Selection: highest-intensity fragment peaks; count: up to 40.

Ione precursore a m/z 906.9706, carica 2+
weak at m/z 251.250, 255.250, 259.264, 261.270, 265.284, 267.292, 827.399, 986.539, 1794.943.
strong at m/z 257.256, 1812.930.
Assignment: (tmtpro)-EMFDGVSYEK(tmtpro)
P(correct): 60%
Fragment assignments:
827.399  b4
986.539  y6
1812.930  p

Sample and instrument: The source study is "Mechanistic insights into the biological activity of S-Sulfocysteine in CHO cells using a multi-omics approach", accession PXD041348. Sampled organism(s): Cricetulus griseus. Peptides were generated by digestion with trypsin. The mass spectrometer was timsTOF Pro.